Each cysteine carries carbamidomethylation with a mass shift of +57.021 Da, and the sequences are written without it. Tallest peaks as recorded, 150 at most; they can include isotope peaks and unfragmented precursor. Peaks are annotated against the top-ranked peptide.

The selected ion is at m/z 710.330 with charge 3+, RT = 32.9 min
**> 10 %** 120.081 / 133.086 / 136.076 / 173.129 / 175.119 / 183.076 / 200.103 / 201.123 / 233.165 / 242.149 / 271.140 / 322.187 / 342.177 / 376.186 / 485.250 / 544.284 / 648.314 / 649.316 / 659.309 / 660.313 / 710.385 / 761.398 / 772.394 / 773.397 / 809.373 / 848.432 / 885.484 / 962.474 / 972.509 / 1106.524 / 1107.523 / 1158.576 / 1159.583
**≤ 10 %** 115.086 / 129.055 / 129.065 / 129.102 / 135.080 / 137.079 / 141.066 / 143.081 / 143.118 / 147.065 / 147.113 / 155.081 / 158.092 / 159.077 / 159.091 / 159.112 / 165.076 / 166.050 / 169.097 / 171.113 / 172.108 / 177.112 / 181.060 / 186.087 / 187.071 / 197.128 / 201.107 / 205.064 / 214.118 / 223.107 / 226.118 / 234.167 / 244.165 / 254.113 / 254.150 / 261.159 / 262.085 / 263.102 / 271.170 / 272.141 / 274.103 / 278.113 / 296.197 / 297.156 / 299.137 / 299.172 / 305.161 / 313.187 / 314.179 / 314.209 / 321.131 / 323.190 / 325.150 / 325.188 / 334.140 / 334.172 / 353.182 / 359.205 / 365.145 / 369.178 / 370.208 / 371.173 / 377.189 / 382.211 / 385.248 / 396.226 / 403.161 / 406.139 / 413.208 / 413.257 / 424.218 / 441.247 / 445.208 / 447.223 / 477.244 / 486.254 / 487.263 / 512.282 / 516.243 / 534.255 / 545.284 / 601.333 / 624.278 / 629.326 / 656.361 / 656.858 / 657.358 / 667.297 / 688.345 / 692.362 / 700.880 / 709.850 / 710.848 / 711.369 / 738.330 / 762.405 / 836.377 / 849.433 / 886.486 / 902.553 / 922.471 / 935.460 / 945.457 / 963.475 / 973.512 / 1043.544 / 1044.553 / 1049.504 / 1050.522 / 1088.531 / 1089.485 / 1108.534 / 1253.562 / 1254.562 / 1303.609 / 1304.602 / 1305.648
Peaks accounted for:
  175.119 y1
  322.187 y2
  485.250 y3
  648.314 y4
  761.398 y5
  848.432 y6
  962.474 y7
  1049.504 y8
  1106.524 y9
  1253.562 y10
  200.103 b2
  271.140 b3
  342.177 b4
  441.247 b5
  512.282 b6
  158.092 y1-NH3
  305.161 y2-NH3
  1303.609 y11-CH4SO
  183.076 b2-NH3
  254.113 b3-NH3
  325.150 b4-NH3
  424.218 b5-NH3
  172.108 a2
  115.086 int. AA-CO
  141.066 int. AS-H2O
  143.081 int. AA
  143.118 int. AV-CO
  159.077 int. AS
  171.113 int. AV
  173.129 int. SI-CO
  201.123 int. SI
  205.064 int. M[Oxidation]G
  242.149 int. AAV
  262.085 int. NM[Oxidation]
  278.113 int. YN
  313.187 int. AAVA
  365.145 int. SYN
  370.208 int. QAAV
  406.139 int. NM[Oxidation]GS
  120.081 F immonium
  136.076 Y immonium
  137.079 Y immonium isotope
  201.107 b2 isotope
  272.141 b3 isotope
  323.190 y2 isotope
  486.254 y3 isotope
  649.316 y4 isotope
  762.405 y5 isotope
  849.433 y6 isotope
  963.475 y7 isotope
  1107.523 y9 isotope
  1108.534 y9 2nd isotope
  1254.562 y10 isotope
  1304.602 y11-CH4SO isotope
Best hit: AQAAVASYNM[Oxidation]GSNSIYYFR (prob. 0.99)
Mods: oxidation on M10 | Formula: C94H137N25O30S | Share of listed intensity explained: 49% | Backbone bonds with an ion: 15 of 18 | Organism: Homo sapiens | Observed mass: 2127.968 Da | Order taken from the database: A1-Q2, S7-N9

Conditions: The sample was obtained from Homo sapiens. Recorded for this sample: material: urine; clinical group: healthy; extract: protein fraction (ultrafiltration retentate, digested); fraction: fraction 3-5; method: LC-MS/MS, Q Exactive. The method of fragmentation was HCD.